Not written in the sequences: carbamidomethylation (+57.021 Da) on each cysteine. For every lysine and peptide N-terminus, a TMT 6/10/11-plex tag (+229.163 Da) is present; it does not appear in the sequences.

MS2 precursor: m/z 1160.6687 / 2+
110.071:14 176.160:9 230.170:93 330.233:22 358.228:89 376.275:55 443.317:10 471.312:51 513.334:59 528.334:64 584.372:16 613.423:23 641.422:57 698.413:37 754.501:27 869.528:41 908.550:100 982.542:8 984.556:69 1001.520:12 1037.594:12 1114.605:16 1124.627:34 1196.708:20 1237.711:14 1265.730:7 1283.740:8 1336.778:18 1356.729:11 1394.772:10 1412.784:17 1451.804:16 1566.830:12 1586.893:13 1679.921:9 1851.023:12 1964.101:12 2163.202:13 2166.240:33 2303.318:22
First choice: QLGIIDDVISEPLGGAHK (prob. 99%)
Bonds covered: 15 of 17 | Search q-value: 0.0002 | Species: Staphylococcus aureus | Measured neutral mass: 2319.323 Da | Order not fixed by the main ion series: P12-L13
What each peak is: 110.071 [imm. H]; 230.170 [tag ion]; 330.233 [a1]; 358.228 [b1]; 376.275 [y1]; 443.317 [a2]; 471.312 [b2]; 513.334 [y2]; 528.334 [b3]; 584.372 [y3]; 613.423 [a4]; 641.422 [b4]; 698.413 [y5]; 754.501 [b5]; 869.528 [b6]; 908.550 [y7]; 984.556 [b7]; 1037.594 [y8]; 1124.627 [y9]; 1196.708 [b9]; 1237.711 [y10]; 1265.730 [b10-H2O]; 1283.740 [b10]; 1336.778 [y11]; 1394.772 [b11-H2O]; 1412.784 [b11]; 1451.804 [y12]; 1566.830 [y13]

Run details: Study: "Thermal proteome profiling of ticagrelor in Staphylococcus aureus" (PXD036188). The biological material was derived from Staphylococcus aureus. Experimental condition: tmt mix: ticagrelor doses and temperatures (2D thermal proteome profiling). The digesting enzyme was trypsin. These spectra were measured on Q Exactive.